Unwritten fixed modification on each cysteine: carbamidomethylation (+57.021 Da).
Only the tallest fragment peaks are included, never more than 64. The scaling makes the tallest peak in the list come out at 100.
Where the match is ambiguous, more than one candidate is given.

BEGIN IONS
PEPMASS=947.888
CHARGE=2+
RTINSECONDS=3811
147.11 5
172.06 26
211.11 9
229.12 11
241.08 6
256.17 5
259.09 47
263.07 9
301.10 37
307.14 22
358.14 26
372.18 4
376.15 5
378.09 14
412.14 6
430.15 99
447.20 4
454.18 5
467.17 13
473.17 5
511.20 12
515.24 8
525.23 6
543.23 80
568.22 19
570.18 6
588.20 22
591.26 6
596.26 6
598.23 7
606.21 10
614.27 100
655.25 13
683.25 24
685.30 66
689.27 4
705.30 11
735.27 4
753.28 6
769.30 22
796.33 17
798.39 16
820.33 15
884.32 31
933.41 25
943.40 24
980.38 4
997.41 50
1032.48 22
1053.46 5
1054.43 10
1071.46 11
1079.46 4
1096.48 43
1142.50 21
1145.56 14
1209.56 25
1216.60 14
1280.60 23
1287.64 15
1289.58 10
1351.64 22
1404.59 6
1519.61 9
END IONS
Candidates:
#1 T(fo)VM(ox)DDFAQFLDTCCK, likely
#2 (fo)-TVM(ox)DDFAQFLDTCCK, unlikely
The peaks do not settle the modification site.
Organism: Mus musculus
Ion assignments under the best match:
147.11,y1
211.11,b2-H2O
229.12,b2
307.14,y2
358.14,b3-H2O
376.15,b3
378.09,int. M(ox)DD
467.17,y3
473.17,b4-H2O
568.22,y4
588.20,b5-H2O
606.21,b5
683.25,y5
735.27,b6-H2O
753.28,b6
796.33,y6
943.40,y7
1053.46,y8-H2O
1054.43,y8-NH3
1071.46,y8
1142.50,y9
1404.59,y11
1519.61,y12

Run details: The sample under study is from Mus musculus. Conditions of this sample: genotype: wild type; material: platelet releasate; treatment: thrombin 0.5 U/ml; time: 5 min; sex: male. Digestion: trypsin. Spectra from Q Exactive HF, fragmentation method HCD.